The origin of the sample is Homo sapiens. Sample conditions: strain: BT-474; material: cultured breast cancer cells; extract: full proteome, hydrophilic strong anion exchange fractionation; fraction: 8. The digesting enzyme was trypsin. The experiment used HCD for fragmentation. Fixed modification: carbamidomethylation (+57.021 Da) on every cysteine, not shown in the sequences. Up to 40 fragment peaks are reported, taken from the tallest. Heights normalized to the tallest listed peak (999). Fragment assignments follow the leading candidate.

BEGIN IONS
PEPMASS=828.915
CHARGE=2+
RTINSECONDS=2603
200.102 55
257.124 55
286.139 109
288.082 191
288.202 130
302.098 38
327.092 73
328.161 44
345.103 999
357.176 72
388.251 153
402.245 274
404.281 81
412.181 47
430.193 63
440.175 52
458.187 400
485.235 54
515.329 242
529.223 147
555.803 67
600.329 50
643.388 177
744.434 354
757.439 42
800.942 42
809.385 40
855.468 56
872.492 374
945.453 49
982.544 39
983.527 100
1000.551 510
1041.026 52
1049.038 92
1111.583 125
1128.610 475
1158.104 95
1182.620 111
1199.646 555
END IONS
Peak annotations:
y2 +LR	288.202
y3 +N	402.245
y4 +L	515.329
y5 +Q	643.388
y6 +T	744.434
y7 +Q	872.492
y8 +Q	1000.551
y9 +Q	1128.610
y10 +A	1199.646
y10^2	600.329
b2 +(+43.01)-ED	288.082
b3 +G	345.103
b4 +L	458.187
b5 +A	529.223
y7-NH3	855.468
y8-H2O	982.544
y8-NH3	983.527
y9-NH3	1111.583
y9-H2O^2	555.803
y10-NH3	1182.620
b3-H2O	327.092
b4-H2O	440.175
a4	430.193
internal AQ	200.102
internal QQ	257.124
internal DGL	286.139
internal AQQ	328.161
internal DGLA	357.176
Rank 1: (+43.01)-EDGLAQQQTQLNLR (secure)
Mods: carbamylation on the N-terminus
Explained intensity: 88%
Cleavages seen: 11 of 13
Source protein: Fatty acid synthase (FASN, P49327)
Protein positions: 2207-2220
Taxon: Homo sapiens
Precursor neutral mass: 1655.815 Da